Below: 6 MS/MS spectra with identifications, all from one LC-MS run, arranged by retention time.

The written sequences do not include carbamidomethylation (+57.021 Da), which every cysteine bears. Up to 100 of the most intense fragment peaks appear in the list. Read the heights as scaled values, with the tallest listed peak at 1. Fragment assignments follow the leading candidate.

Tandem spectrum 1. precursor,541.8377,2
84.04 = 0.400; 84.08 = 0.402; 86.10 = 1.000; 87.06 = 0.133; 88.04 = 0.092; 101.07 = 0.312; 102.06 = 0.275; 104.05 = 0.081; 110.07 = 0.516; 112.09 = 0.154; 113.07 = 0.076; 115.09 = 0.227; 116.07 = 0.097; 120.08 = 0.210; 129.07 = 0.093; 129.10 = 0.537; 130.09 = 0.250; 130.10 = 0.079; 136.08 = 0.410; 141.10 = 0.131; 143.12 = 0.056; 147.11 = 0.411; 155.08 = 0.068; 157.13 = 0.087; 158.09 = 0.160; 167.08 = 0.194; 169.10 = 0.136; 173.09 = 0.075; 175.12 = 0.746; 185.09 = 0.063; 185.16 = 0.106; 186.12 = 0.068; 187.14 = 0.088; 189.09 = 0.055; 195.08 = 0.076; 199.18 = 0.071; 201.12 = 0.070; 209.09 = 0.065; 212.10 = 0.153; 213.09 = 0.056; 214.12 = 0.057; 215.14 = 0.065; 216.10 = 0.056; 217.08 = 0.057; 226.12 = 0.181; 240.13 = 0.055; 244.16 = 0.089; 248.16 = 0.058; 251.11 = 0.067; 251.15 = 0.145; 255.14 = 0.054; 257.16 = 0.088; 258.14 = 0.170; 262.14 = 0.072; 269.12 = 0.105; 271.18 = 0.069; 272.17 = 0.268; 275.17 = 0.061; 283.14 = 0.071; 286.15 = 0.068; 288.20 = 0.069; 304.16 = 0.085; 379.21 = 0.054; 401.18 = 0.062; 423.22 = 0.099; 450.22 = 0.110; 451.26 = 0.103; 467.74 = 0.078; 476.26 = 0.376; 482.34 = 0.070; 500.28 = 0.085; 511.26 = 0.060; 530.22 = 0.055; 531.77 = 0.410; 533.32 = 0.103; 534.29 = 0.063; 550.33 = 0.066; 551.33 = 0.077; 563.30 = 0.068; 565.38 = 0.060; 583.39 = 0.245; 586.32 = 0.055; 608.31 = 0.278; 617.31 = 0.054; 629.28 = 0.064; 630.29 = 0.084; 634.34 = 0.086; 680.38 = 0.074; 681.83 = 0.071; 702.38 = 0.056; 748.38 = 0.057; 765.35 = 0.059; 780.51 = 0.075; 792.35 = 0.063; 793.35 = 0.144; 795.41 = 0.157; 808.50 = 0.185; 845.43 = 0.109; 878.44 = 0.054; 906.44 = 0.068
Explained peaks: 84.04 immonium Q-NH3; 84.08 immonium K-NH3; 86.10 immonium L/I; 101.07 immonium Q; 112.09 immonium R-NH3; 129.10 y1-H2O; 130.09 y1-NH3; 147.11 y1; 257.16 y2-H2O; 258.14 y2-NH3; 275.17 y2; 482.34 b4; 500.28 y4; 533.32 precursor-NH3 2+; 565.38 b5-H2O; 583.39 b5; 780.51 a7; 808.50 b7
Candidate sequences:
#1 RLVLTPQQK, probability 0.95
Looks chimeric with: ERDEVYLR (2+), giving 175.12 y1; 286.15 b2; 288.20 y2; 401.18 b3; 451.26 y3; 530.22 b4; 550.33 y4; 629.28 b5; 792.35 b6

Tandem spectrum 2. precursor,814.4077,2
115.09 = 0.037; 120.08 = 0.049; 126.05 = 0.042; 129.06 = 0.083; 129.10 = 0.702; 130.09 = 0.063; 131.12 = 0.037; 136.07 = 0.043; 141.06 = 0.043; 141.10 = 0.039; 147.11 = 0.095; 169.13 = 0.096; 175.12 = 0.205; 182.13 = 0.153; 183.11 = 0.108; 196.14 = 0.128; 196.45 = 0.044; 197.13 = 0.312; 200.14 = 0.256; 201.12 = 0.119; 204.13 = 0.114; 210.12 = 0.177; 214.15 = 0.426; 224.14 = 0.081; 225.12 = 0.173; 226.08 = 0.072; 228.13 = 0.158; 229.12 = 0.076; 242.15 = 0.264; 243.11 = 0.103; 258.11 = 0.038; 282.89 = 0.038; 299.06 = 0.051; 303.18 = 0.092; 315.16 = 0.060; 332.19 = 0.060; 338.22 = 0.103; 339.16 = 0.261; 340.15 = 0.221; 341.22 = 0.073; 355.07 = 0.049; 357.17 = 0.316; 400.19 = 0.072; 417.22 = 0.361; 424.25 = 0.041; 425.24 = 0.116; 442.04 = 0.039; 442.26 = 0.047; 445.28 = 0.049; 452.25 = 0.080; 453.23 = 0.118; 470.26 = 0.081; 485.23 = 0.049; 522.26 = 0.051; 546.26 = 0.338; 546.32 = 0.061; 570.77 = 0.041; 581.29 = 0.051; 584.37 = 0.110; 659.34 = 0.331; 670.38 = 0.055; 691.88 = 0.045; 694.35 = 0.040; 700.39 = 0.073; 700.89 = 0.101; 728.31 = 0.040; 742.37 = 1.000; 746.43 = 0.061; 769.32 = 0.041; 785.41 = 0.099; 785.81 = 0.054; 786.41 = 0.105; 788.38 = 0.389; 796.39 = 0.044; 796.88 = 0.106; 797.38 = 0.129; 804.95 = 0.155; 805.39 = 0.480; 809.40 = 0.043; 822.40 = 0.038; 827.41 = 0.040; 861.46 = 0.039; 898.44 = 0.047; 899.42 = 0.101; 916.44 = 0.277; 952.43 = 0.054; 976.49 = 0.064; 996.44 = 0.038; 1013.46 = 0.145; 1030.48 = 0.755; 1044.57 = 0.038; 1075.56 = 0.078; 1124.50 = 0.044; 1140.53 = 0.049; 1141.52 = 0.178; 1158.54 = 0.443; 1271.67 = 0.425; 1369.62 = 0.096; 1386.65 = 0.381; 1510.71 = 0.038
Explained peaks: 175.12 y1; 201.12 LD-CO internal; 214.15 a2; 224.14 b2-H2O; 225.12 b2-NH3; 229.12 LD internal; 242.15 b2; 243.11 QN internal; 258.11 QE internal; 303.18 y2; 339.16 b3-H2O; 340.15 b3-NH3; 357.17 b3; 400.19 y3-NH3; 417.22 y3; 442.26 a4; 452.25 b4-H2O; 453.23 b4-NH3; 470.26 b4; 485.23 NQEL internal; 546.26 y4; 570.77 y9-H2O 2+; 581.29 b5-NH3; 659.34 y5; 694.35 b6-H2O; 788.38 y6; 822.40 b7-H2O; 898.44 y7-H2O; 899.42 y7-NH3; 916.44 y7; 952.43 b8-NH3; 1013.46 y8-NH3; 1030.48 y8; 1140.53 y9-H2O; 1141.52 y9-NH3; 1158.54 y9; 1369.62 y11-NH3; 1386.65 y11
Candidate sequences:
#1 QLDLQNQELENQR, probability 0.99

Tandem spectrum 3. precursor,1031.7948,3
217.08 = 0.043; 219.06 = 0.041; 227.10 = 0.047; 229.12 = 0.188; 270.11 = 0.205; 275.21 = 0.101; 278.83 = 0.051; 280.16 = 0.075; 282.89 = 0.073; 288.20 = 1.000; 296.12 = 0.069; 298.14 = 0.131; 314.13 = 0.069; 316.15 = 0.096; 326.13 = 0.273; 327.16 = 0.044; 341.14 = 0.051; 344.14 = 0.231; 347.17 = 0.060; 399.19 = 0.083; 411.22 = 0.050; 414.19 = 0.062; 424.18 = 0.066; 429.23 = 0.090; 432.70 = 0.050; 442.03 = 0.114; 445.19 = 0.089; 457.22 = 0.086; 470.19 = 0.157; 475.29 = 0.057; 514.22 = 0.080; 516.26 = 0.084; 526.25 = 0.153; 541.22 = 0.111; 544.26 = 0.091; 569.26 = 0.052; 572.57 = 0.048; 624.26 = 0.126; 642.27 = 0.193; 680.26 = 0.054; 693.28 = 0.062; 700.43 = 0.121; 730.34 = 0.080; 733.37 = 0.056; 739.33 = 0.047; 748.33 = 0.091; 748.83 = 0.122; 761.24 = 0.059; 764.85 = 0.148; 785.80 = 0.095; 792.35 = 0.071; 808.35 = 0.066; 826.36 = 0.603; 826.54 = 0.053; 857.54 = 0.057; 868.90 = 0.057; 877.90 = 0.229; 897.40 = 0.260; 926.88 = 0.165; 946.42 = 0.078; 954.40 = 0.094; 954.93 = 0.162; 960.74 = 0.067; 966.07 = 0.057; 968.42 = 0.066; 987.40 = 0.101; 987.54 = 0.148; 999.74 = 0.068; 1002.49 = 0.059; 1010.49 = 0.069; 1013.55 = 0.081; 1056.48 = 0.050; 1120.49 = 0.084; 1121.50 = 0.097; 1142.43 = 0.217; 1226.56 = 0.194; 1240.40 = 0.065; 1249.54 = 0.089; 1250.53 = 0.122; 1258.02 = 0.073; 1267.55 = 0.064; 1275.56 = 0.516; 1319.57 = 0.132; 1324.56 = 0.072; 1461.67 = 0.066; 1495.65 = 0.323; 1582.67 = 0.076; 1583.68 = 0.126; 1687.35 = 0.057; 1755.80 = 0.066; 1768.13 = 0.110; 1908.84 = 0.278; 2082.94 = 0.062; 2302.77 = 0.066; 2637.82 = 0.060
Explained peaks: 229.12 b2; 270.11 PGD internal; 316.15 a3; 326.13 b3-H2O; 327.16 PTQ internal; 341.14 PGDA internal; 344.14 b3; 399.19 y3; 411.22 ELAP internal; 414.19 PTQS internal; 429.23 a4; 445.19 DSEL internal; 457.22 b4; 470.19 PGDAE internal; 514.22 y4; 516.26 a5; 526.25 b5-H2O; 541.22 PGDAEA internal; 544.26 b5; 680.26 PSQDHD internal; 739.33 y14-H2O 2+; 748.33 y14 2+; 748.83 y14 2+ iso1; 808.35 y7-H2O; 826.36 y7; 897.40 y8; 946.42 y18-NH3 2+; 954.93 y18 2+; 1010.49 y9; 1226.56 y11; 1275.56 y25 2+; 1324.56 y12-NH3; 1495.65 y14; 1582.67 y15; 1583.68 y15 iso1; 1908.84 y18
Candidate sequences:
#1 EVDLSPGDAEATPTQSPGDSELAPSQDHDK, probability 0.90

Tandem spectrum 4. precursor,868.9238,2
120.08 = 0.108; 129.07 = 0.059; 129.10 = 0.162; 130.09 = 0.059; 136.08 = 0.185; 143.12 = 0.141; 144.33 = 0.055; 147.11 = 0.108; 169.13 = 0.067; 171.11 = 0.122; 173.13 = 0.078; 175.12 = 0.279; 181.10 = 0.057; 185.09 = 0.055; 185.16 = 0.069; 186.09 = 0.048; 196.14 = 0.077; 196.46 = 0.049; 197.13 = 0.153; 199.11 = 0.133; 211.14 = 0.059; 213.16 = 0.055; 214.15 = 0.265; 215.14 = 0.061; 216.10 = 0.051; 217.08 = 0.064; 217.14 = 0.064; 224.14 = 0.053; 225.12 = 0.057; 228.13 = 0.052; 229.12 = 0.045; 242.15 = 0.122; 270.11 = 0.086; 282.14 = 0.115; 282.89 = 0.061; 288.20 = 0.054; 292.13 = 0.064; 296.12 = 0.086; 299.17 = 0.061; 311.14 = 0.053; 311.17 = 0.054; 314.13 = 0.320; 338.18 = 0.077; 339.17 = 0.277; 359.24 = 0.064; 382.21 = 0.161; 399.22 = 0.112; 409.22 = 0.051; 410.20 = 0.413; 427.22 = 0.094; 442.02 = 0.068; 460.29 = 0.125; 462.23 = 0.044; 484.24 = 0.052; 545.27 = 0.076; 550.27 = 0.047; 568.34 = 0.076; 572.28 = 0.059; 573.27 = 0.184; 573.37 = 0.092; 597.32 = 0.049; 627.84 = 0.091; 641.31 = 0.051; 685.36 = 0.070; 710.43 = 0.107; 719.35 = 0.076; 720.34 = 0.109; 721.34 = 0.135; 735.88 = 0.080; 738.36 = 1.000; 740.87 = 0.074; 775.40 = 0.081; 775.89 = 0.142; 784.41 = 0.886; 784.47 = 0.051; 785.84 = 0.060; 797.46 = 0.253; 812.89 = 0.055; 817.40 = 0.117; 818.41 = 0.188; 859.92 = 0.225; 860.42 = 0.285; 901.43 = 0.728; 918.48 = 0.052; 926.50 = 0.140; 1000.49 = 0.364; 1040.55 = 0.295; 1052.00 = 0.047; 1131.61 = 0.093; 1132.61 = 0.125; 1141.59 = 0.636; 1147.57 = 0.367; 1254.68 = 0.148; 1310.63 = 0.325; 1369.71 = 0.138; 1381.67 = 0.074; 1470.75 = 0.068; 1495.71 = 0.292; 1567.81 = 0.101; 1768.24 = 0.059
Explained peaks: 120.08 immonium F; 129.07 GA internal; 136.08 immonium Y; 175.12 y1; 186.09 GGA internal; 214.15 a2; 216.10 GAS internal; 224.14 b2-H2O; 225.12 b2-NH3; 228.13 LGG internal; 242.15 b2; 282.14 b3-NH3; 292.13 GAY internal; 299.17 b3; 311.14 YF internal; 338.18 b4-H2O; 339.17 b4-NH3; 409.22 b5-H2O; 410.20 b5-NH3; 572.28 b6-H2O; 573.27 b6-NH3; 641.31 y6; 719.35 b7-H2O; 721.34 y7-NH3; 738.36 y7; 859.92 precursor-H2O 2+; 860.42 precursor-NH3 2+; 901.43 y8; 1000.49 y9; 1147.57 y10; 1310.63 y11; 1381.67 y12; 1495.71 y14
Candidate sequences:
#1 QLGGAYFVYPGASHNR, probability 0.90
Looks chimeric with: GLPTDITNESHLTAIR (2+), giving 171.11 b2; 288.20 y2; 359.24 y3; 460.29 y4; 484.24 b5; 573.37 y5; 597.32 b6; 710.43 y6; 797.46 y7; 926.50 y8; 1040.55 y9; 1141.59 y10; 1254.68 y11; 1369.71 y12; 1470.75 y13; 1567.81 y14

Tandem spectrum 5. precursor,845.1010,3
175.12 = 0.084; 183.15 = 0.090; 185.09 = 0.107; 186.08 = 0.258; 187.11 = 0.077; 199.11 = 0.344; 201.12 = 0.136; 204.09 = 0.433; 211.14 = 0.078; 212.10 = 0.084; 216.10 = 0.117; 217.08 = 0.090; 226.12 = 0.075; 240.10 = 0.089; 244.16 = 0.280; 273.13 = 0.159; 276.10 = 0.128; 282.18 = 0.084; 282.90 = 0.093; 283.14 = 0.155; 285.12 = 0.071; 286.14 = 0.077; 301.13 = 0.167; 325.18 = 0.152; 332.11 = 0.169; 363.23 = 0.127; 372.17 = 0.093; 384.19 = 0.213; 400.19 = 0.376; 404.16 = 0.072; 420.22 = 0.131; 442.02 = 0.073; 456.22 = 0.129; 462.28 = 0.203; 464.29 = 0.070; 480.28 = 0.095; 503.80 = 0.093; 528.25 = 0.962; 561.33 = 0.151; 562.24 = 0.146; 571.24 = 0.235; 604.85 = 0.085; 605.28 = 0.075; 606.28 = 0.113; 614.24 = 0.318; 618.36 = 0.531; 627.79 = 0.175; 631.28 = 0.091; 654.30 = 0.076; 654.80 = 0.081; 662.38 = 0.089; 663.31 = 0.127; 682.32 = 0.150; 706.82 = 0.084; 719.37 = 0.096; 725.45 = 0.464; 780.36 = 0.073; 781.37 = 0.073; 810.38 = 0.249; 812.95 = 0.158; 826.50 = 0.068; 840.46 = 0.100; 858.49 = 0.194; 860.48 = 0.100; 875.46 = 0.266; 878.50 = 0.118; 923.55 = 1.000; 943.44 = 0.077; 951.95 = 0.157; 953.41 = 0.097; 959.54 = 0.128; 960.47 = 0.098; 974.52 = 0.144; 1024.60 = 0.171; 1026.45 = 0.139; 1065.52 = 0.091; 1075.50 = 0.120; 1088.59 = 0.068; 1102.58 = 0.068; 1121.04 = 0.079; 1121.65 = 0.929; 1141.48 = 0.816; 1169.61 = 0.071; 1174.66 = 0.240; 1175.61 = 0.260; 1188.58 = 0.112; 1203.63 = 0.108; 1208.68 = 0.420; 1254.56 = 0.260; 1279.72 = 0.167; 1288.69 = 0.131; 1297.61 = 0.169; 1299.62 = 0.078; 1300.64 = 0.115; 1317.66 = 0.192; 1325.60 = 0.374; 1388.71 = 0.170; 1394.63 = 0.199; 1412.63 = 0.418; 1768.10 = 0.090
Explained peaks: 183.15 PL-CO internal; 185.09 SP internal; 199.11 PT internal; 201.12 SL internal; 211.14 PL internal; 217.08 TD internal; 226.12 QP internal; 244.16 y2; 282.18 PLA internal; 283.14 QPG internal; 286.14 SPT internal; 332.11 TDD internal; 363.23 y7 2+; 384.19 PGQT internal; 400.19 b3; 456.22 b8 2+; 462.28 y9 2+; 480.28 PTPLA internal; 503.80 y10-H2O 2+; 528.25 b4; 561.33 y11 2+; 562.24 b10-H2O 2+; 571.24 b10 2+; 604.85 y12 2+; 614.24 PGQTDD internal; 627.79 b11 2+; 654.30 b12-H2O 2+; 654.80 b12-H2O 2+ iso1; 663.31 b12 2+; 682.32 b6; 706.82 b13 2+; 725.45 y7; 810.38 b7; 826.50 y8; 923.55 y9; 1024.60 y10; 1026.45 b9; 1121.65 y11; 1141.48 b10; 1208.68 y12; 1254.56 b11; 1279.72 y13; 1297.61 a12; 1325.60 b12; 1394.63 b13-H2O; 1412.63 b13
Candidate sequences:
#1 RQDQPGQTDDLASPTPTPLASLPK, probability 0.99
Looks chimeric with: NWANTQVGVLADGTSR (2+), giving 175.12 y1; 301.13 b2; 372.17 b3; 420.22 y4; 606.28 y6; 719.37 y7; 875.46 y9; 974.52 y10; 1102.58 y11; 1203.63 y12; 1317.66 y13; 1388.71 y14

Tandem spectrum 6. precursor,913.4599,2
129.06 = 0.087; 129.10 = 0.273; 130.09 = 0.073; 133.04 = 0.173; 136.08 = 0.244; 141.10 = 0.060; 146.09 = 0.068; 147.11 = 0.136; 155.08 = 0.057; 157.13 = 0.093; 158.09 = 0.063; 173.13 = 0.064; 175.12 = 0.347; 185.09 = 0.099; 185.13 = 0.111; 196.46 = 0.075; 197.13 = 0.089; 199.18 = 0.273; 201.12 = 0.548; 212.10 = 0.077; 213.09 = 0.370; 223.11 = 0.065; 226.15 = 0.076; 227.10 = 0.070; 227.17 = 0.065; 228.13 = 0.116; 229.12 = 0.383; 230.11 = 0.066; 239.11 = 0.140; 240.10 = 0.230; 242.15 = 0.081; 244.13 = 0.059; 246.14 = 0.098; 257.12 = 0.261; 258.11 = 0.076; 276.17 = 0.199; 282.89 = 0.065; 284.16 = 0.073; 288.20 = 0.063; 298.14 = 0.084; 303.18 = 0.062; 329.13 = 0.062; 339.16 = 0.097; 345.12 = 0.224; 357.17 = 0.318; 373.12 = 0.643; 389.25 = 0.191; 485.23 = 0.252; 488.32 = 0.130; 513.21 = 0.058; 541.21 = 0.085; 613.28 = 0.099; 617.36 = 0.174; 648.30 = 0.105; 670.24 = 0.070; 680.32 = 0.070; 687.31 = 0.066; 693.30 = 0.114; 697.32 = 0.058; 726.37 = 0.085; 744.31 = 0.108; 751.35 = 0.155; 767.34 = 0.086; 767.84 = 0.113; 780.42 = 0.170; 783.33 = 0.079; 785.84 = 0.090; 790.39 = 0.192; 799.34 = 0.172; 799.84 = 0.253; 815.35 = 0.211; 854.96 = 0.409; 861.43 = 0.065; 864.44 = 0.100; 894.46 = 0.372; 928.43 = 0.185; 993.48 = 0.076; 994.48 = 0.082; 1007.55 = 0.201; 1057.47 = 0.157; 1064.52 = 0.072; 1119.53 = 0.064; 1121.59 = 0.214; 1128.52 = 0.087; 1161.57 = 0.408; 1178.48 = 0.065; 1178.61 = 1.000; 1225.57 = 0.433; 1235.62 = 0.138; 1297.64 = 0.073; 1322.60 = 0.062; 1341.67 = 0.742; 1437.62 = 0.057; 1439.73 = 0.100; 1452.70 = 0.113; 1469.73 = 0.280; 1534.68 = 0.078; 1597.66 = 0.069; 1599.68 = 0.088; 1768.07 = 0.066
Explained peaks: 136.08 immonium Y; 158.09 y1-NH3; 175.12 y1; 201.12 a2; 228.13 NL internal; 229.12 b2; 242.15 LQ internal; 257.12 QQ internal; 276.17 y2; 339.16 b3-H2O; 357.17 b3; 389.25 y3; 485.23 b4; 488.32 y4; 617.36 y5; 648.30 b5; 687.31 b6-H2O; 726.37 y12-H2O 2+; 780.42 y6; 790.39 y13-H2O 2+; 894.46 y7; 1007.55 y8; 1121.59 y9; 1178.61 y10; 1341.67 y11; 1452.70 y12-NH3; 1469.73 y12
Candidate sequences:
#1 DLQQYGNLNYEVITR, probability 0.99
Looks chimeric with: LIPDCPAELAMM(ox)YQR (2+), giving 227.17 b2; 303.18 y2; 744.31 y5; 815.35 y6; 928.43 y7; 1057.47 y8; 1128.52 y9; 1225.57 y10; 1597.66 y13

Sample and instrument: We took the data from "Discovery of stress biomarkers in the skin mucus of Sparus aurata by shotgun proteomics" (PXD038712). Sample origin: Sparus aurata. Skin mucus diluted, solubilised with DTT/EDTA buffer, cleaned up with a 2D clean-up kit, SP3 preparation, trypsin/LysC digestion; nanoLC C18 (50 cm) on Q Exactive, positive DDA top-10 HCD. Experimental condition: material: skin mucus; treatment: hypoxia. Proteins were subjected to digestion with trypsin. Spectra from Q Exactive.